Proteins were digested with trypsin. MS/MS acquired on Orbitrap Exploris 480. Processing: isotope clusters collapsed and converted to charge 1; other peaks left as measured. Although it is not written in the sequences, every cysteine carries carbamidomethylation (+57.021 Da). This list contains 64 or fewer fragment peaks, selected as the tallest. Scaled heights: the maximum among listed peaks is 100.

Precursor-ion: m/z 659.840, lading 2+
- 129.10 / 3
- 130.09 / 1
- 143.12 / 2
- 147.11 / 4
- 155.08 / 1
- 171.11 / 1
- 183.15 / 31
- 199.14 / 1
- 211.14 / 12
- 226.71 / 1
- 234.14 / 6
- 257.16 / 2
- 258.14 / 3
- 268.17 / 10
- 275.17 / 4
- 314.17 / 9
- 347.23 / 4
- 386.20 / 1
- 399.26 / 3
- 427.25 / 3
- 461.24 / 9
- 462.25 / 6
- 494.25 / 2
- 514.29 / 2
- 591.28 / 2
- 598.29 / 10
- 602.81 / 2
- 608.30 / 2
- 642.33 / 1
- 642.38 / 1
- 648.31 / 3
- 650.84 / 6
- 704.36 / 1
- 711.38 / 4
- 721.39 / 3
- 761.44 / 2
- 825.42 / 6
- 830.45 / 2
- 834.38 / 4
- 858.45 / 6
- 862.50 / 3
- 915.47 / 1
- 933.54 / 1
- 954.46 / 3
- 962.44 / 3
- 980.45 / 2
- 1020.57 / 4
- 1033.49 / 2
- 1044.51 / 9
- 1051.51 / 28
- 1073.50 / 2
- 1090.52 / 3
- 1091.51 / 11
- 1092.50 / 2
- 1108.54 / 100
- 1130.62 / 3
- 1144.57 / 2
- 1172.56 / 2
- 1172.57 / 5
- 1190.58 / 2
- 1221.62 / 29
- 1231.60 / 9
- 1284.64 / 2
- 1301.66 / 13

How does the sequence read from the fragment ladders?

The precursor sits at m/z 659.840 with charge 2+, so the neutral mass is 1317.665 Da.

y ladder as read from the C-terminus, with water plus a proton (19.018) as the base:
y1 147.11: +128.09 = K
y2 275.17: +128.06 = Q
y(n) 461.24: +186.07 = a gap that fits W, or A + D, or E + G (order open)
y(n) 598.29: +137.05 = H
y(n) 711.38: +113.09 = L/I
y(n) 825.42: +114.04 = N
y(n) 954.46: +129.04 = E
y(n) 1051.51: +97.05 = P
y(n) 1108.54: +57.03 = G
y(n) 1221.62: +113.08 = L/I
From the end of the y ladder to the whole peptide (MH+): 97.05 = P

b ions: N-terminus first, starting mass one proton (1.007):
b2 211.14: +210.13 = a gap that fits L/I + P (order open)
b3 268.17: +57.03 = G
b(n) 608.30: +340.13 = a gap, not read here
b(n) 721.39: +113.09 = L/I
b(n) 858.45: +137.06 = H
b(n) 915.47: +57.02 = G
b(n) 1044.51: +129.04 = E
b(n) 1172.57: +128.06 = Q
Gap from the last b ion to MH+ - H2O: 128.09 = K

Match = PLGPENLHGEQK, mass (calc.) = 1317.668 Da. The masses do not tell L from I, so that choice is not read from the ladders.

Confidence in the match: 99%
Matched peaks:
m/z 147.11: y1
m/z 275.17: y2
m/z 461.24: y4
m/z 598.29: y5
m/z 711.38: y6
m/z 825.42: y7
m/z 954.46: y8
m/z 1051.51: y9
m/z 1108.54: y10
m/z 1221.62: y11
m/z 211.14: b2
m/z 268.17: b3
m/z 608.30: b6
m/z 721.39: b7
m/z 858.45: b8
m/z 915.47: b9
m/z 1044.51: b10
m/z 1172.57: b11
m/z 129.10: y1-18
m/z 130.09: y1-17
m/z 257.16: y2-18
m/z 258.14: y2-17
m/z 386.20: y3-18
m/z 1090.52: y10-18
m/z 1091.51: y10-17
m/z 602.81: y11-17^2+
m/z 591.28: b6-17
m/z 704.36: b7-17
m/z 183.15: a2
m/z 830.45: a8
m/z 1144.57: a11
m/z 650.84: p-18^2+
m/z 143.12: int. LG-28
m/z 155.08: int. GP
m/z 171.11: int. LG
m/z 648.31: int. PENLHG